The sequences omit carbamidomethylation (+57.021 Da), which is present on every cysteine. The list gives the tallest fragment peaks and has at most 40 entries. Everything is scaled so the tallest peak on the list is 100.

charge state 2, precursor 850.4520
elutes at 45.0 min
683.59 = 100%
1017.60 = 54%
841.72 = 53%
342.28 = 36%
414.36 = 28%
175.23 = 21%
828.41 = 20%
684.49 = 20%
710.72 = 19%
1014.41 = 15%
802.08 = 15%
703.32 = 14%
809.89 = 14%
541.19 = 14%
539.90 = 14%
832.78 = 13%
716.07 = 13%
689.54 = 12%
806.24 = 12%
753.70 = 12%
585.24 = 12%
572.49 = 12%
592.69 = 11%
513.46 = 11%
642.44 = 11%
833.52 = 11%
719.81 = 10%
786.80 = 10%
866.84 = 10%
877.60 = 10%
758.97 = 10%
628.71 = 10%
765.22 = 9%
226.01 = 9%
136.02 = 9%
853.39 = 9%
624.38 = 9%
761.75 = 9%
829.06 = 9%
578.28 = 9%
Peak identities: y_1 +R (175.23), y_4 +PAA (414.36), y_6 +IR (683.59), b_10 (1017.60), b_6-18 (513.46), b_7-18 (642.44), precursor-18^2+ (841.72), y_6 M+1 (684.49)
Candidates, best first: {"ALGTTSEEIDIRPAAR": 0.90}
Mods: none
Calculated mass: 1698.8901 Da
Mass error: -0.4 ppm
Share of listed intensity explained: 43%
Protein: Glutamine-dependent NAD(+) synthetase (nadE, A0AAX3WF61)
Location: 428-443
Protein's organism: Methylorubrum extorquens
Observed mass: 1698.889 Da

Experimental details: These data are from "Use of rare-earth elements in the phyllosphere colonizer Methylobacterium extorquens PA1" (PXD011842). The sample was sourced from Methylorubrum extorquens PA1. Cells lysed in 8 M urea by sonication, reduced with TCEP, alkylated with iodoacetamide, trypsin-digested, C18-desalted; nanoLC on a 50 cm EASY-Spray C18 column, Orbitrap Fusion DDA top-speed with HCD and ion-trap MS2. The protein sample was treated with trypsin for digestion. Spectra from Orbitrap Fusion, fragmentation method HCD. Fragment m/z values are accurate only to about 0.5.